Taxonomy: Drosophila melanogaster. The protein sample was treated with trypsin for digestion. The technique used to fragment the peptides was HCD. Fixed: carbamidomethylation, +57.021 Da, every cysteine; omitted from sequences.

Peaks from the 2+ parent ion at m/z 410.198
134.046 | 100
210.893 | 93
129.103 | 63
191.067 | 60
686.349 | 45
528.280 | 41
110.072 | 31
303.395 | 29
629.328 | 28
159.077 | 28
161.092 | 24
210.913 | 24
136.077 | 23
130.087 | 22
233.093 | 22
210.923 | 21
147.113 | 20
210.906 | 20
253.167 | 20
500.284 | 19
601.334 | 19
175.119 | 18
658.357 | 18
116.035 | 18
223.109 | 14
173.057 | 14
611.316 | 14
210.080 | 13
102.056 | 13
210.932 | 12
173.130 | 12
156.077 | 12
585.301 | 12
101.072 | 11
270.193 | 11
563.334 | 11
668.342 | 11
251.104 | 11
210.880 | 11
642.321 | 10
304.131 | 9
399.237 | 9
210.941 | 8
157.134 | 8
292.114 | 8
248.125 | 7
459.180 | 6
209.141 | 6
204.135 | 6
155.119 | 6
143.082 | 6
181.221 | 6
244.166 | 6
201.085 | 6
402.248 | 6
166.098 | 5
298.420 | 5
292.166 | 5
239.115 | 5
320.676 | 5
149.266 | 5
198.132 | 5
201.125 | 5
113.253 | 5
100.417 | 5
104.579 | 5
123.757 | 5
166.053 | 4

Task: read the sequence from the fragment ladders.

Given a precursor m/z of 410.198 and a charge of 2+, the neutral mass equals 818.381 Da.

y ions: C-terminus first, starting mass water plus a proton (19.018):
y1 134.046: +115.028 = D
y2 191.067: +57.021 = G
y3 292.114: +101.047 = T
How far from the last y ion to MH+? 527.27 = an unread stretch

b series, N-terminal residue first, counted from a proton (1.007):
b2 270.193: +269.186 = a gap (could be L/I + R, in either order)
b3 399.237: +129.044 = E
b4 528.280: +129.043 = E
b5 629.328: +101.048 = T
b6 686.349: +57.021 = G
Spacing between the final b ion and MH+ minus water: 115.03 = D

These singly charged ions give only part of the sequence: [269.186 Da]EETGD.

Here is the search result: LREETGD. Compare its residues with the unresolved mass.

Gap 269.186 -> LR (269.185)
Calculated mass 818.377 Da; observed 818.381 Da.

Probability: 98%
Peaks accounted for:
  102.056 immonium E
  116.035 y1-18
  134.046 y1
  173.057 y2-18
  191.067 y2
  253.167 b2-17
  270.193 b2
  292.114 y3
  399.237 b3
  500.284 a4
  528.280 b4
  601.334 a5
  611.316 b5-18
  629.328 b5
  658.357 a6
  668.342 b6-18
  686.349 b6